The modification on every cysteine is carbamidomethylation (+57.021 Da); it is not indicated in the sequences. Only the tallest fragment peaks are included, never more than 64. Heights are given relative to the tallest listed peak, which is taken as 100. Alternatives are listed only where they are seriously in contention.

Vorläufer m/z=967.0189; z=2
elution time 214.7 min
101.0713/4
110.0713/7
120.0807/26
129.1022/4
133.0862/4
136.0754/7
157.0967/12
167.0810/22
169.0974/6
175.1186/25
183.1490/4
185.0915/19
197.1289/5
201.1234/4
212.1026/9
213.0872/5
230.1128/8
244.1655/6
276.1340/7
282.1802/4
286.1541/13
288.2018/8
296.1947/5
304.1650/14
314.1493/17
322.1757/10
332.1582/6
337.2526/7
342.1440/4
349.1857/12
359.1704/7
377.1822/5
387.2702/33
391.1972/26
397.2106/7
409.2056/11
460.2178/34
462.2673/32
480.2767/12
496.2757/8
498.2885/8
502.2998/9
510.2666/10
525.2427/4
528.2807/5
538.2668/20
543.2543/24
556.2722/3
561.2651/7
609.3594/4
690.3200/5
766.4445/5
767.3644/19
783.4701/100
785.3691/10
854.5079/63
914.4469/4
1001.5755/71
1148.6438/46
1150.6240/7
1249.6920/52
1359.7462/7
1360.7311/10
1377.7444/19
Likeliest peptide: [Gln->pyro-Glu]-QLPSFQTFFAPALDVIR [99%]
Calculated mass: 1932.0145 Da | Error: +4.5 ppm | Explained intensity: 79% | Cleavages seen: 12 of 16 | Organism: Homo sapiens | Precursor neutral mass: 1932.023 Da
Annotated peaks:
mz,ion
175.1186,y1
288.2018,y2
387.2702,y3
502.2998,y4
783.4701,y7
854.5079,y8
1001.5755,y9
1148.6438,y10
1249.6920,y11
1377.7444,y12
322.1757,b3
409.2056,b4
556.2722,b5
766.4445,y7-NH3
1359.7462,y12-H2O
1360.7311,y12-NH3
304.1650,b3-H2O
391.1972,b4-H2O
538.2668,b5-H2O
767.3644,b7-H2O
914.4469,b8-H2O
197.1289,a2
528.2807,a5
157.0967,int(PS-CO)
167.0810,int(PS-H2O)
169.0974,int(AP)
185.0915,int(PS)
212.1026,int(QT-H2O)
230.1128,int(QT)
276.1340,int(FQ)
282.1802,int(PAL)
314.1493,int(PSF-H2O)
332.1582,int(PSF)
359.1704,int(FQT-H2O)
377.1822,int(FQT)
460.2178,int(PSFQ)
496.2757,int(PALDV)
561.2651,int(PSFQT)
609.3594,int(PALDVI)
101.0713,Imm-Q
120.0807,Imm-F

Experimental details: Sample species: Homo sapiens. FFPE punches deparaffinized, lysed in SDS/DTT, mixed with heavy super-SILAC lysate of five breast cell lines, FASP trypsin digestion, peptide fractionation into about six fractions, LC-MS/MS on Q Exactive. The protein sample was treated with trypsin for digestion. Fragmentation used: HCD.